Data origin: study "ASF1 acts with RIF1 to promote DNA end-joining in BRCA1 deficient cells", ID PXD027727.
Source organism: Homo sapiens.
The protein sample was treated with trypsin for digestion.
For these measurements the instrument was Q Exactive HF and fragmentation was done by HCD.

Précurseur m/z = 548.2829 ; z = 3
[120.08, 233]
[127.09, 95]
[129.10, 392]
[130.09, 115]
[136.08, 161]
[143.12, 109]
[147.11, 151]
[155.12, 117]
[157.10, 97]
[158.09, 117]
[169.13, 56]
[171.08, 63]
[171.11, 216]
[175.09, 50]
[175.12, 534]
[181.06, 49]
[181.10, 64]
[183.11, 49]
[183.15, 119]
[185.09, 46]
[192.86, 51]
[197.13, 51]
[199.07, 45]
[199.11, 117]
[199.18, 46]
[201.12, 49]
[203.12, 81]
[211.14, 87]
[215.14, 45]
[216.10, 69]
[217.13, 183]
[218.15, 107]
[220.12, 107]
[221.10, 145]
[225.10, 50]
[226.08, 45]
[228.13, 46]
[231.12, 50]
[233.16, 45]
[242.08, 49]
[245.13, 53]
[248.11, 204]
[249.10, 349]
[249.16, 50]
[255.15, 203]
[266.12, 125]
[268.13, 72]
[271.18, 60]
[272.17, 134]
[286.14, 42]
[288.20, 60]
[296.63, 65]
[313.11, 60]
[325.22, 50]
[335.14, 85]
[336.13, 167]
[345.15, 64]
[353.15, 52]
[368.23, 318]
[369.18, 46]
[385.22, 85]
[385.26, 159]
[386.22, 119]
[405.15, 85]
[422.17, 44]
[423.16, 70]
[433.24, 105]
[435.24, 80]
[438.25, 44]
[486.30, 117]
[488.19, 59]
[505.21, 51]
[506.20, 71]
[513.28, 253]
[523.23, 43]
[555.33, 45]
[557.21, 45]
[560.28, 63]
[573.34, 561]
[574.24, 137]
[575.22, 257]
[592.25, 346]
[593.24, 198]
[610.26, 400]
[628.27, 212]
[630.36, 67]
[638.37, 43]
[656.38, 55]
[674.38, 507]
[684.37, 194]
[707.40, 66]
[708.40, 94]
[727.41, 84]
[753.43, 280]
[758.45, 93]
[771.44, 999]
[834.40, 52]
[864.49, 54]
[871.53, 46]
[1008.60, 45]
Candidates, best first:
- QHSSTSPFPTSTPLR | almost certain, 99%
Chemical formula: C71H111N21O24; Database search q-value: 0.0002
Marked peaks: 120.08 [Imm-F]; 157.10 [int(SP-CO)]; 158.09 [y1-NH3]; 171.11 [int(PT-CO)]; 175.12 [y1]; 181.10 [int(PT-H2O)]; 183.15 [int(PL-CO)]; 185.09 [int(SP)]; 199.11 [int(PT)]; 211.14 [int(PL)]; 217.13 [int(PF-CO)]; 225.10 [int(HS)]; 245.13 [int(PF)]; 248.11 [b2-H2O]; 249.10 [b2-NH3]; 266.12 [b2]; 271.18 [y2-NH3]; 288.20 [y2]; 335.14 [b3-H2O]; 336.13 [b3-NH3]; 353.15 [b3]; 368.23 [y3-NH3]; 385.26 [y3]; 386.22 [y7^2]; 423.16 [b4-NH3]; 486.30 [y4]; 523.23 [b5-H2O]; 555.33 [y5-H2O]; 573.34 [y5]; 610.26 [b6-H2O]; 628.27 [b6]; 656.38 [y6-H2O]; 674.38 [y6]; 753.43 [y7-H2O]; 771.44 [y7]